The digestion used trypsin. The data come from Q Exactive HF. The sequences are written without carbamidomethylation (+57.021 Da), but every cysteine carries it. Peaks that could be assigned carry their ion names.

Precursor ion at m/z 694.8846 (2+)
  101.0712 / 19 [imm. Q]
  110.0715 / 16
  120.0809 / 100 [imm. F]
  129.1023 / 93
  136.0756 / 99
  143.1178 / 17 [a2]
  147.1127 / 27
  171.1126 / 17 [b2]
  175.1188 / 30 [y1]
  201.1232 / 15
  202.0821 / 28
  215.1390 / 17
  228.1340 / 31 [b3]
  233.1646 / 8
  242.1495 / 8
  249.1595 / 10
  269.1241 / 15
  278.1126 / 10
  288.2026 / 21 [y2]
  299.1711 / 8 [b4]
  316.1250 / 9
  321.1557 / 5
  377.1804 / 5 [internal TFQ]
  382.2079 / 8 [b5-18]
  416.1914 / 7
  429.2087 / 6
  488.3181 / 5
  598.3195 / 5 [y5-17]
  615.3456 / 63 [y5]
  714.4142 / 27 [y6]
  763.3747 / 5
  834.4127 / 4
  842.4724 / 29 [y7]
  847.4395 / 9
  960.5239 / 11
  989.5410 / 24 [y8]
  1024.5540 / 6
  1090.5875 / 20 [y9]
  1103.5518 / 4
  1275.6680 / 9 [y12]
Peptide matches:
1. IGGATFQVPTEIR (secure)
Modifications: none
Elemental formula: C62H101N17O19
Calculated monoisotopic mass: 1387.7460 Da
Backbone bonds with an ion: 10 of 12
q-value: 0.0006
Residues the ladder does not order: P9-E11